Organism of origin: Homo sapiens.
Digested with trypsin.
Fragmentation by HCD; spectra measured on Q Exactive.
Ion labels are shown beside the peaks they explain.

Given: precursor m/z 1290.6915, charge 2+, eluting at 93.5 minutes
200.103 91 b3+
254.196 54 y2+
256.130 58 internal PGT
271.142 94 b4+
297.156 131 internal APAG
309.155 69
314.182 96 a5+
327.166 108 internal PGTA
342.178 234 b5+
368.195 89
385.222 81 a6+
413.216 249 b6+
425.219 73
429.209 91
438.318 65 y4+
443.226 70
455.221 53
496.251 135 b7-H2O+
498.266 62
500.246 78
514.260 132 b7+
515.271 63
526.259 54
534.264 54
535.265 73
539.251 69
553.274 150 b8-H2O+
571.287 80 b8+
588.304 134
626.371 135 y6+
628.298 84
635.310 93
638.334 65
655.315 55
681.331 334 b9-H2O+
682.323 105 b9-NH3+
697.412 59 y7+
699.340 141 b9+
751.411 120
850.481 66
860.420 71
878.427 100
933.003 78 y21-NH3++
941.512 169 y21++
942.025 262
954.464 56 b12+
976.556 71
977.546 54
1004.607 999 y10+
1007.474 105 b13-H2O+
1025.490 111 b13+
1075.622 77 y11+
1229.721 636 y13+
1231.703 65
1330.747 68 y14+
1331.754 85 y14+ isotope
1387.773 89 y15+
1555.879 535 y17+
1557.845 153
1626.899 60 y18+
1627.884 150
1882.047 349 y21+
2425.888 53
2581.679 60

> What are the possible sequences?
GAAAAATGQPGTAPAGTPGAPPLAGMAIVK(+8) (confidence 0.99)

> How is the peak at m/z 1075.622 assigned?
The peak at m/z 1075.622 is the ion y11+, which here means the last 11 residues (APPLAGMAIVK), charge 1+.

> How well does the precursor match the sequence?
The m/z should be 1290.6883 in theory, so the error is +2.5 ppm.

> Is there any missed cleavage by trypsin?
Zero.